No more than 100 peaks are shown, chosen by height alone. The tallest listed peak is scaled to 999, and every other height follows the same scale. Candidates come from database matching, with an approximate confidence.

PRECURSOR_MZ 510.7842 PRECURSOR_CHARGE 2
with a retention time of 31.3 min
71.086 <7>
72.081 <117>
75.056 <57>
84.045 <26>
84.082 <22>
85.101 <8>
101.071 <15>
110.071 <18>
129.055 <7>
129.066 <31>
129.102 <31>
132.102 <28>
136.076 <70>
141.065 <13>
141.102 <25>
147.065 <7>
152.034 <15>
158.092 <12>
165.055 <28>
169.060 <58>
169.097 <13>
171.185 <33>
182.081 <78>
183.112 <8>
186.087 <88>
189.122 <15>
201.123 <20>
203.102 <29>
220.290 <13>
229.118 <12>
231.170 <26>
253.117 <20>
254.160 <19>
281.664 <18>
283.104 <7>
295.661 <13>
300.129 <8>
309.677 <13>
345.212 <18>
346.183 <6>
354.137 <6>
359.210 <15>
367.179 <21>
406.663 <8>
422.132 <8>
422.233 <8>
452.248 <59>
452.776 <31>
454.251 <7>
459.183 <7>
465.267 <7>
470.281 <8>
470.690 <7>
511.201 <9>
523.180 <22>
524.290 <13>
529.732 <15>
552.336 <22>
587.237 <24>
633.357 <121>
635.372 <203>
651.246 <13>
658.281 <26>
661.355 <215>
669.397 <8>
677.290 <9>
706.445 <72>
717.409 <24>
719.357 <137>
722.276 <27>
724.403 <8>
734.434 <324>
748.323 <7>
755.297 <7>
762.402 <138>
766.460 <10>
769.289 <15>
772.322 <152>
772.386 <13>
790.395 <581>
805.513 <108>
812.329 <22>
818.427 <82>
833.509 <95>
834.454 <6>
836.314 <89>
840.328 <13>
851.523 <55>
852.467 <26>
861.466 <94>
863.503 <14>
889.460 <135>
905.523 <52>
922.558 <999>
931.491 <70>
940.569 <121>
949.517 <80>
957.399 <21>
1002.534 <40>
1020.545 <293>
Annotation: 790.395 b7; 661.355 b6; 762.402 a7; 719.357 internal-PQRAHE; 889.460 b8; 633.357 a6; 72.081 immonium V; 861.466 a8; 949.517 y8; 132.102 y1; 852.467 y7; 231.170 y2; 84.045 immonium E-H2O; 141.102 a2; 110.071 immonium H; 101.071 immonium Q; 772.386 b7-H2O; 169.097 b2; 524.290 b5; 724.403 y6; 834.454 y7-H2O
Putative peptide: APQRAHEVL - 0.99
Modifications: none
Chemical formula: C44H73N15O13
Precursor mass error: +2.6 ppm
Explained intensity: 31%
Backbone bonds with an ion: 7 of 8
Taxon: Homo sapiens
Precursor neutral mass: 1019.554 Da
Order not shown by the fragments: R4-A5

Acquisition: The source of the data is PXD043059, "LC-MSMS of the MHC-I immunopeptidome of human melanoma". The sample was obtained from Homo sapiens. Sample details: extract: MHC class I immunoprecipitated peptides. The analysis was done without digesting the sample with a protease. Analysis was carried out on orbitrap.